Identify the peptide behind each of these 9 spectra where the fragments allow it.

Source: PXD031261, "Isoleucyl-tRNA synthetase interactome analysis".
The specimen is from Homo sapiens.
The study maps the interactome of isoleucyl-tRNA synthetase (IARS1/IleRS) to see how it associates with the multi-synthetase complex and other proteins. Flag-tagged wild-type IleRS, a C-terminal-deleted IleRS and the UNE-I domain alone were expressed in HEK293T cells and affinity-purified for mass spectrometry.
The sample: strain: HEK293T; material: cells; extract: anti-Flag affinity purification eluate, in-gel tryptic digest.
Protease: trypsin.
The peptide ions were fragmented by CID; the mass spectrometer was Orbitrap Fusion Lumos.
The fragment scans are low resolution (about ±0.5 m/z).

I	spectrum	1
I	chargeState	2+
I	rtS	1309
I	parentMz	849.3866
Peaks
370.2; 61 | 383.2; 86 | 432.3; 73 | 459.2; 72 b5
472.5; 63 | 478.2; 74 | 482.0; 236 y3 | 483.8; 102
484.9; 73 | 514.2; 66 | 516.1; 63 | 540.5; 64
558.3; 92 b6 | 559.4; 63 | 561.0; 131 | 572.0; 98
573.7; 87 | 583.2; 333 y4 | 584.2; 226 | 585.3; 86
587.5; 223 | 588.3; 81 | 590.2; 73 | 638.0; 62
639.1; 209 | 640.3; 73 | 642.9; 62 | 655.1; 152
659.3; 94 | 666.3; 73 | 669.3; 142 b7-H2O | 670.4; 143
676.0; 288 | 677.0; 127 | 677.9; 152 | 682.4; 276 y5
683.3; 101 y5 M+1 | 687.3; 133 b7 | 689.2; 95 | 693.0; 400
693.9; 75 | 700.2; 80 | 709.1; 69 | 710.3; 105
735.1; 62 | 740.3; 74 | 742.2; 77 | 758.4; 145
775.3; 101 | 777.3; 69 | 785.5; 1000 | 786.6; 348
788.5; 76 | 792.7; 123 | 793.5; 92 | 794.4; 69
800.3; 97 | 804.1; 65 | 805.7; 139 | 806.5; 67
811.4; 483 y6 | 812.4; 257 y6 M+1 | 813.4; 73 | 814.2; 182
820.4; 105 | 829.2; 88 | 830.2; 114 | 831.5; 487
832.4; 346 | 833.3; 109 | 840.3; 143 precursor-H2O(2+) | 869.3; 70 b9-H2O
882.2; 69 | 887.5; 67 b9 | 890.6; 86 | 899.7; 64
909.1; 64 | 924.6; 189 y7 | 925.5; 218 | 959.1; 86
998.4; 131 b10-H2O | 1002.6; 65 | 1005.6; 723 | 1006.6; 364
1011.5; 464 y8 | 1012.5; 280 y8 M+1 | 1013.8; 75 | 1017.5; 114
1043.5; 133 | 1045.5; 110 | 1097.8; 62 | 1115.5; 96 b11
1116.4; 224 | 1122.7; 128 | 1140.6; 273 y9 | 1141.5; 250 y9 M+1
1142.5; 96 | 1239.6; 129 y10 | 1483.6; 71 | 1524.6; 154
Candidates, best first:
1. GPSGC[+57.0215]VESLEVTC[+47.9847]RR: probable, 85%
2. something unlisted: outside chance, 15%
Bonds covered: 8 of 14
Precursor neutral mass: 1696.759 Da
Stretches of unproven order: G1-C5, C13-R15

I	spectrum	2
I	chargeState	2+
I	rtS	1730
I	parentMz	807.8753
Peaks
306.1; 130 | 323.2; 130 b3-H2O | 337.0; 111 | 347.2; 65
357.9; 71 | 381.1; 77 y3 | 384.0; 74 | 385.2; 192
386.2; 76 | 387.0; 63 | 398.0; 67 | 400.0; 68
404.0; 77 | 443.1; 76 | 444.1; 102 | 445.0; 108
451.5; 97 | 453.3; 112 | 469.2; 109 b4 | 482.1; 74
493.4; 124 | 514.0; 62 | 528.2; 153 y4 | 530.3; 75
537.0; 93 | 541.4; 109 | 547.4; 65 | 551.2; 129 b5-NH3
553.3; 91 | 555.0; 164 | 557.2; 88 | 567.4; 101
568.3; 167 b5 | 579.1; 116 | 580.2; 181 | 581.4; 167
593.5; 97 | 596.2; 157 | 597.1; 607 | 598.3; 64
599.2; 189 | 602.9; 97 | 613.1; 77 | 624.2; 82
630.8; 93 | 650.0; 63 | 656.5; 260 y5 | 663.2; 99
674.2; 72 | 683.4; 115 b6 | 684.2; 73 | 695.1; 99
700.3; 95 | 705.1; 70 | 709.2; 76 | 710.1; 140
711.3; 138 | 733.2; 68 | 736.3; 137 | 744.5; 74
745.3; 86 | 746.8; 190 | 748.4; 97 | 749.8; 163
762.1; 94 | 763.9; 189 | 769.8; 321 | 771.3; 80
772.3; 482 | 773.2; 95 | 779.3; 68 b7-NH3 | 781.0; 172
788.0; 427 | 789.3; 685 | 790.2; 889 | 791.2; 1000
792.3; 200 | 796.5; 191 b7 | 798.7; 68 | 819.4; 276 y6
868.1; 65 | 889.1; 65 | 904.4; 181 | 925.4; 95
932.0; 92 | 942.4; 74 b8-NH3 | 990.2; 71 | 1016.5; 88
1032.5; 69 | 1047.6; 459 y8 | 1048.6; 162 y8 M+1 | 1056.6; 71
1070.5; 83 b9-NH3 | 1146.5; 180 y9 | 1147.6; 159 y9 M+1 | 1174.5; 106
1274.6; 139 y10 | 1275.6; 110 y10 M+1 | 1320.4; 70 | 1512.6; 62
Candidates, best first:
1. NPEQVDLYQFM[+31.9898]AK: uncertain, 40%
2. something unlisted: uncertain, 60%
Precursor neutral mass: 1613.736 Da

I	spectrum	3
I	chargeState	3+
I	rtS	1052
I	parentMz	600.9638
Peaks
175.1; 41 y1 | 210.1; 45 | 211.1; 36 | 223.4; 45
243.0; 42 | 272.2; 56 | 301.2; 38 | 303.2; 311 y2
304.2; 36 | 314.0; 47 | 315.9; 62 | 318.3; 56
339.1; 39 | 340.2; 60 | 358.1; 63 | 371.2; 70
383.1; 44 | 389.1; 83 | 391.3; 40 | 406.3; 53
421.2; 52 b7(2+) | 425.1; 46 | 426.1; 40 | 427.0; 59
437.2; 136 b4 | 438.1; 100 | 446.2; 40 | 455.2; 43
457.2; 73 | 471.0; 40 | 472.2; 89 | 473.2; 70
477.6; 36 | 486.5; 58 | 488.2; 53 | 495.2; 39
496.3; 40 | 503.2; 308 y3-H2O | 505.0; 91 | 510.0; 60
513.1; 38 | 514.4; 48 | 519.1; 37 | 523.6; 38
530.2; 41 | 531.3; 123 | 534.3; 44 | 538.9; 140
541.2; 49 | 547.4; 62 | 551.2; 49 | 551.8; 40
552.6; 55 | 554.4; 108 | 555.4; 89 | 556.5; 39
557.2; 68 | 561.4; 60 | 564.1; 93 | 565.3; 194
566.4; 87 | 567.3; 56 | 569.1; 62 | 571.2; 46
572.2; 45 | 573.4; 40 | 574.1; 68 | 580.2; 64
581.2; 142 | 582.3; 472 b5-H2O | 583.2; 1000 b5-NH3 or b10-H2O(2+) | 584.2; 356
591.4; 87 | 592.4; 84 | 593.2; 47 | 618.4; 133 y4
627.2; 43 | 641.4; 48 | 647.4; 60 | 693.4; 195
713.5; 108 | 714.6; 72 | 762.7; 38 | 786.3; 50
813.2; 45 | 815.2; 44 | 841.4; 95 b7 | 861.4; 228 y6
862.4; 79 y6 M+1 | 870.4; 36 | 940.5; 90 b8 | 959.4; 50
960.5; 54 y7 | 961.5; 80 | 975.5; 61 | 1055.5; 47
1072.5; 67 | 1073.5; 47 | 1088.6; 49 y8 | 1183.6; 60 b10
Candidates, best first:
1. HGNQYIQVNEPW[+31.9898]KR: probable, 85%
2. something unlisted: outside chance, 15%
Bonds covered: 7 of 13
Precursor neutral mass: 1799.870 Da
Stretches of unproven order: H1-Q4, Y5-I6, N9-E10, P11-W12

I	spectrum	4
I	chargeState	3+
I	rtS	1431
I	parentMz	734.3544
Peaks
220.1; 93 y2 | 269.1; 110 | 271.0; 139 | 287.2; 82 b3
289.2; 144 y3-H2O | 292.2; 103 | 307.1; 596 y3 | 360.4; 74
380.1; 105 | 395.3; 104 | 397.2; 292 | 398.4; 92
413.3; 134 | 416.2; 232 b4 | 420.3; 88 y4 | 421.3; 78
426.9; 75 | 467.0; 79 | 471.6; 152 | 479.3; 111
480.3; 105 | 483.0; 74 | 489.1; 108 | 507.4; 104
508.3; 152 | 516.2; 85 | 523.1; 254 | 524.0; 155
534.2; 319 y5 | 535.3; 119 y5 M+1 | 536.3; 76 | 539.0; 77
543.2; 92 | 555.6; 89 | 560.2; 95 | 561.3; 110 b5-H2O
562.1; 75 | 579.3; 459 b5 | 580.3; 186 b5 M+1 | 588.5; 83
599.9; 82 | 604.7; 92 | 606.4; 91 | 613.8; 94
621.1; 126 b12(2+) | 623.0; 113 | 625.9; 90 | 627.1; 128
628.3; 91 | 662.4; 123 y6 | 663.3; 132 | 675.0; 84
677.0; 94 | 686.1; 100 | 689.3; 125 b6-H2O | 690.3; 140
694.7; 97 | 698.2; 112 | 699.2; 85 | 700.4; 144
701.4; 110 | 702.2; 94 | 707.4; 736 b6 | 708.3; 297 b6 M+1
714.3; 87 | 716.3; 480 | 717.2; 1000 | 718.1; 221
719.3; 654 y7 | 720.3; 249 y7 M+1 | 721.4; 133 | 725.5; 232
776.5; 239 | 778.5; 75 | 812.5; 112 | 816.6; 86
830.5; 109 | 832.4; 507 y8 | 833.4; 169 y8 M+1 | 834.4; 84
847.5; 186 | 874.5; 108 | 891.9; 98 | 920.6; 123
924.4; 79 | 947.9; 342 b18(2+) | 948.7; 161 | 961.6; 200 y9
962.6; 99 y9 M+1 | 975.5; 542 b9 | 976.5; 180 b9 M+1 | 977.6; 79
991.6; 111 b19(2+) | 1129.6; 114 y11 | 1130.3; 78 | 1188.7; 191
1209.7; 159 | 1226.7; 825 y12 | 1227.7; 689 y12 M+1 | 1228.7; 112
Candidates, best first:
1. TGQEYKPGNPPAEIGQNISSN: secure, 99%
Bonds covered: 14 of 20
Precursor neutral mass: 2200.041 Da
Stretches of unproven order: T1-Q3, P7-N9, P11-A12, S20-N21

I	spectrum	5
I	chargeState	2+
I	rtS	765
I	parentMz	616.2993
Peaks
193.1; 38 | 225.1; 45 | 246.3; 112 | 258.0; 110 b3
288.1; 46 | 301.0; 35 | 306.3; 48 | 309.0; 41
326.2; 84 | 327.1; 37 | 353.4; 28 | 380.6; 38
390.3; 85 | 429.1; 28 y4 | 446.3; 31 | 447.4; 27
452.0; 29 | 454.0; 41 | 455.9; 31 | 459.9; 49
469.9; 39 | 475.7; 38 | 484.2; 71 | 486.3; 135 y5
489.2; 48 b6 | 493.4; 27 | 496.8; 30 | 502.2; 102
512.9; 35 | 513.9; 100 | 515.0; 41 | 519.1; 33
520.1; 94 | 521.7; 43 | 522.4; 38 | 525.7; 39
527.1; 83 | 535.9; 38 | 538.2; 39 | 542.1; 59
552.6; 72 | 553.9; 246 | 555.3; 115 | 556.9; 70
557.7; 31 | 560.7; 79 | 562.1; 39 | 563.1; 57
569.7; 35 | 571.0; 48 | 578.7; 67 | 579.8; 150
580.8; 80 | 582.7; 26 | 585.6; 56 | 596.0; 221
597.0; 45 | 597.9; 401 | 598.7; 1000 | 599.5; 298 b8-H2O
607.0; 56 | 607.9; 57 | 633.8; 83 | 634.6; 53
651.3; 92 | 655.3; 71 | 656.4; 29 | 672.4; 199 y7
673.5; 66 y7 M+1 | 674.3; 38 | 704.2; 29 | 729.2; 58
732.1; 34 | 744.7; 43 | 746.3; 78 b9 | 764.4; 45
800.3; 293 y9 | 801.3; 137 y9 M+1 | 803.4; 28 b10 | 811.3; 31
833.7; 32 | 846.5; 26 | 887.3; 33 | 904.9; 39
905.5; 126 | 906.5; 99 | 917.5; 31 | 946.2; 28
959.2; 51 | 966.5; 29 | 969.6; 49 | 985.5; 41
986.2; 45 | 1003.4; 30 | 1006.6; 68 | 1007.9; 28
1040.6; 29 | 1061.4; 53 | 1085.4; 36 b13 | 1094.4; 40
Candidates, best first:
1. GLSSSGAGEGQGPK: secure, 99%
Bonds covered: 7 of 13
Precursor neutral mass: 1230.584 Da
Stretches of unproven order: G1-S3, G8-E9, Q11-P13

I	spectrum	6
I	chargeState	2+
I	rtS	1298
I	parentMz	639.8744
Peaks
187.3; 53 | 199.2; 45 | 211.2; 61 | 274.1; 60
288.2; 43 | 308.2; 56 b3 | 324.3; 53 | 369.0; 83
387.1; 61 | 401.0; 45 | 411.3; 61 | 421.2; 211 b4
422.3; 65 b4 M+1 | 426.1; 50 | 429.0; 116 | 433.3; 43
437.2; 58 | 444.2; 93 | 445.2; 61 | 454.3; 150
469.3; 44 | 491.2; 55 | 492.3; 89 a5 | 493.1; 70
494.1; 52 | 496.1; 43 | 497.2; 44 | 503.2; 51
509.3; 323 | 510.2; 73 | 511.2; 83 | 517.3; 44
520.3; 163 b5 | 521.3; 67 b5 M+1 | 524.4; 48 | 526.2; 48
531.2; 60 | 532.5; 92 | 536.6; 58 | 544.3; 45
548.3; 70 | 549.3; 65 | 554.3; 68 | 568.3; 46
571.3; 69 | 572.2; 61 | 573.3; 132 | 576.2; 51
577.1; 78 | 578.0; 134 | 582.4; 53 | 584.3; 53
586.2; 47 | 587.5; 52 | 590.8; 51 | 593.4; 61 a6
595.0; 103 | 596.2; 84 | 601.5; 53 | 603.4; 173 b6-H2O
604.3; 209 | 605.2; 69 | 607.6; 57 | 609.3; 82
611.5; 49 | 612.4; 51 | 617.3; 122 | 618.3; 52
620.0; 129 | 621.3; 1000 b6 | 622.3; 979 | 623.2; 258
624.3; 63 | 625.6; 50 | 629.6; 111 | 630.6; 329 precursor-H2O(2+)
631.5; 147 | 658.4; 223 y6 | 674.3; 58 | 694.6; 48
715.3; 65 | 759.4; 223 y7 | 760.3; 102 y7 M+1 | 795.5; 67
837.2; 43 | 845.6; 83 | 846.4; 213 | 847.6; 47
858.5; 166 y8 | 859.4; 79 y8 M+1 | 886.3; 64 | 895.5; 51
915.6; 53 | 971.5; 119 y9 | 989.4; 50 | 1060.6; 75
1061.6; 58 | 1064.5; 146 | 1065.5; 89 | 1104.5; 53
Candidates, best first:
1. PPLLVTPSQQAK: probable, 85%
2. something unlisted: outside chance, 15%
Bonds covered: 4 of 11
Precursor neutral mass: 1277.734 Da
Stretches of unproven order: P1-L3, P7-K12

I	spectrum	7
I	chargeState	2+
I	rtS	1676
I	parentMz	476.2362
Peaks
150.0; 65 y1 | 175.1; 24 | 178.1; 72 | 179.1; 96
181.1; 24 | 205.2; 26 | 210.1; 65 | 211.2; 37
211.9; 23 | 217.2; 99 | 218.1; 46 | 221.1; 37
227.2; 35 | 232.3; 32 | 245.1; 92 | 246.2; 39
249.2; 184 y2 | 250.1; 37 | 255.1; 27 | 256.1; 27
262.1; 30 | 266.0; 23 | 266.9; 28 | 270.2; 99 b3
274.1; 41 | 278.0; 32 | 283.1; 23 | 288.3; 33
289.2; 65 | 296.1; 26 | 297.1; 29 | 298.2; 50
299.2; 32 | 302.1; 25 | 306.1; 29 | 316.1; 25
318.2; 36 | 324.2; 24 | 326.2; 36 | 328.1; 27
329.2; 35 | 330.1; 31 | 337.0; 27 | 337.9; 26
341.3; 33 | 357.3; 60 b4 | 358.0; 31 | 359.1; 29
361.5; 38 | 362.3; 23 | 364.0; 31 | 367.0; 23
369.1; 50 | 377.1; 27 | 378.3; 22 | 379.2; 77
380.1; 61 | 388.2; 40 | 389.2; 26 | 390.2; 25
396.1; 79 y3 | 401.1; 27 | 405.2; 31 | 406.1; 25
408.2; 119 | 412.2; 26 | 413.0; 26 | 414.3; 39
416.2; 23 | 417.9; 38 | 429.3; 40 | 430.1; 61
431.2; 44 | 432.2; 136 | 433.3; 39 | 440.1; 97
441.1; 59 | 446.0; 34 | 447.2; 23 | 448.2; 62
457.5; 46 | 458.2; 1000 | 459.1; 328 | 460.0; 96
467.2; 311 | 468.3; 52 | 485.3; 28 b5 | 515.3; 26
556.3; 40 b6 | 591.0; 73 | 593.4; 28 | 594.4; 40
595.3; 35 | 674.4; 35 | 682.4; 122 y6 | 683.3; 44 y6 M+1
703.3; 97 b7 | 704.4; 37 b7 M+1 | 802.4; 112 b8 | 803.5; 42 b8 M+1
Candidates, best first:
1. GVLSQAM[+15.9949]VM: secure, 99%
Bonds covered: 6 of 8
Precursor neutral mass: 950.458 Da
Stretches of unproven order: G1-L3

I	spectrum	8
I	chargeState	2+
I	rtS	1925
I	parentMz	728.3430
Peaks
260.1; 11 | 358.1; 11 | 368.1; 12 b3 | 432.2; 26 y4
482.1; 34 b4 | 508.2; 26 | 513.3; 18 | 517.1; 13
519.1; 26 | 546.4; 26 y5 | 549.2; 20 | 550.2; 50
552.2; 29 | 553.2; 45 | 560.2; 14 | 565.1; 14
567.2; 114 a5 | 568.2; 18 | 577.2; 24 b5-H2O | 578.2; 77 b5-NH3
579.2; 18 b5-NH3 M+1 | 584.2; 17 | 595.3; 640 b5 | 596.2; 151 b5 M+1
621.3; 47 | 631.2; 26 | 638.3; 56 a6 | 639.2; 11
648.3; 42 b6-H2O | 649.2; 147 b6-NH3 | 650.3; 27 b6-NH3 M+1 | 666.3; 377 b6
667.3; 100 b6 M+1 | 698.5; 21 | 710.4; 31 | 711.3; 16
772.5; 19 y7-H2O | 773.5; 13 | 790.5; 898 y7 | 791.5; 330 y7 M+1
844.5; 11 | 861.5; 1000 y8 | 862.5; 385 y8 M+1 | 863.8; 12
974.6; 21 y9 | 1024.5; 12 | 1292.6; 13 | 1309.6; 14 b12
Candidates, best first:
1. SC[+47.9847]ENLAPFNTALK: probable, 85%
2. something unlisted: outside chance, 15%
Bonds covered: 7 of 12
Precursor neutral mass: 1454.671 Da
Stretches of unproven order: S1-E3, P7-F8, T10-L12

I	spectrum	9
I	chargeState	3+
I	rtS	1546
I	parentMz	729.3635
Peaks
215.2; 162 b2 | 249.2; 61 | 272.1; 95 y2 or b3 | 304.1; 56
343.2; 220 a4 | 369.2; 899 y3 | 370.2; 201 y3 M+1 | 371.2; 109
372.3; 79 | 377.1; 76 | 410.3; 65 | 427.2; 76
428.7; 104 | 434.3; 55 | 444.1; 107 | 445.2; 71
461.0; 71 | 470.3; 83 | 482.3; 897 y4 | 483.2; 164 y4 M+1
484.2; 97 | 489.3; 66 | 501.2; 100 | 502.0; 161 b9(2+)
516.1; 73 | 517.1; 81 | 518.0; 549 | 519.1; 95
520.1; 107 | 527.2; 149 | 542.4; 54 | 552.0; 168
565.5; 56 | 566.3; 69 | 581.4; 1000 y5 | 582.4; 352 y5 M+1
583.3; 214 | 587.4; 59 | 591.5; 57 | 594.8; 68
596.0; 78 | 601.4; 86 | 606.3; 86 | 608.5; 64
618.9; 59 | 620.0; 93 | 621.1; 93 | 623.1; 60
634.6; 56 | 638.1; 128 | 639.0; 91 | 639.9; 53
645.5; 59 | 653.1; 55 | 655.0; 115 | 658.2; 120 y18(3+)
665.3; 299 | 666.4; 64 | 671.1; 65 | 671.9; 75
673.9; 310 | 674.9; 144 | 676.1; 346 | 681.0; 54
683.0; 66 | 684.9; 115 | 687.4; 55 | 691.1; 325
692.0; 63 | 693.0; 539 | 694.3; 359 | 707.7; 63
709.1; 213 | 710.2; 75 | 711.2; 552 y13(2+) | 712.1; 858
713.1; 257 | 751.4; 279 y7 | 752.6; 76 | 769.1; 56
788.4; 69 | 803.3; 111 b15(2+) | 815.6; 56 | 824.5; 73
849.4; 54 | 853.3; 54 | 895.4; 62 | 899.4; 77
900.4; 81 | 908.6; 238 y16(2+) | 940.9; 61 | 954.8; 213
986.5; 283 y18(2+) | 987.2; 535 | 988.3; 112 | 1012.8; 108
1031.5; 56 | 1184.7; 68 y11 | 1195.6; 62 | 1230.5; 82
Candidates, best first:
1. TIGVMTM[+31.9898]VHGDNM[+15.9949]GLVLPPR: uncertain, 40%
2. TIGVM[+31.9898]TMVHGDNM[+15.9949]GLVLPPR: uncertain, 40%
3. TIGVM[+15.9949]TM[+31.9898]VHGDNMGLVLPPR: outside chance, 10%
The doubt is over which residue is modified.
Precursor neutral mass: 2185.069 Da